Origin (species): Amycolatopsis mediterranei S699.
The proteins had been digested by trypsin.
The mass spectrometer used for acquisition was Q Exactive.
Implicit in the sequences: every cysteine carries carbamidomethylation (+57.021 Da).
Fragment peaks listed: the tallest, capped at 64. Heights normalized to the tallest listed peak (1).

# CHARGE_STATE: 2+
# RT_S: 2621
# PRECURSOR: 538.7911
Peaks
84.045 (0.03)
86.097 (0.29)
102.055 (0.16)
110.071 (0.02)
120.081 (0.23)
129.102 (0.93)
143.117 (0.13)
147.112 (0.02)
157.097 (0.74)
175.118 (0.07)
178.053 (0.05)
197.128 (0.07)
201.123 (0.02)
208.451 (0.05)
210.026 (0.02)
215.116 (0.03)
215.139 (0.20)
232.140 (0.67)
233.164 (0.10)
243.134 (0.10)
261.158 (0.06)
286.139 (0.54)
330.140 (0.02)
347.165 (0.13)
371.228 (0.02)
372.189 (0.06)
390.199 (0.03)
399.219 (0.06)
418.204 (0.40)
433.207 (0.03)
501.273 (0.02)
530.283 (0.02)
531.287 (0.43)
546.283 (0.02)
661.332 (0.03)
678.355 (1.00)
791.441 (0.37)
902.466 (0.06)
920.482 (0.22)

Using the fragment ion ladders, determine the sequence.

The neutral mass of the precursor (m/z 538.7911, 2+) is 1075.568 Da.

Series: y; read from: C-terminus; start: water plus a proton (19.018):
y1 175.118: +156.100 = R
y2 232.140: +57.022 = G
y3 347.165: +115.025 = D
y4 418.204: +71.039 = A
y5 531.287: +113.083 = L/I
y6 678.355: +147.068 = F
y7 791.441: +113.086 = L/I
y8 920.482: +129.041 = E
Subtracting the last y ion from MH+: 156.09 = possibly R, or G + V (order not shown)

b ions in order from the N-terminus, measured from a proton (1.007):
b(n) 157.097: +156.090 = possibly R, or G + V (order not shown)
b(n) 286.139: +129.042 = E
b(n) 399.219: +113.080 = L/I
b(n) 902.466: +503.247 = a gap, left open
Subtracting water and the last b ion from MH+: 156.10 = R

That gives [156.090]ELFLADGR; these steps do not settle the rest. L = Leu or Ile.

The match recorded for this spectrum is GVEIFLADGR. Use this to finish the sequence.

The gap of 156.090 is GV, calculated 156.090.
Calculated mass 1075.566 Da; observed 1075.568 Da.

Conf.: very strong, 99%
Peak labels: immonium E-18 (84.045) | immonium L/I (86.097) | immonium E (102.055) | immonium F (120.081) | a2 (129.102) | b2 (157.097) | y1 (175.118) | y2-17 (215.116) | int EI-28 (215.139) | y2 (232.140) | int IF-28 (233.164) | int EI (243.134) | int IF (261.158) | b3 (286.139) | y3-17 (330.140) | y3 (347.165) | a4 (371.228) | int EIF-18 (372.189) | int EIF (390.199) | b4 (399.219) | y4 (418.204) | y9-18^2 (501.273) | y5 (531.287) | y6-17 (661.332) | y6 (678.355) | y7 (791.441) | b9 (902.466) | y8 (920.482)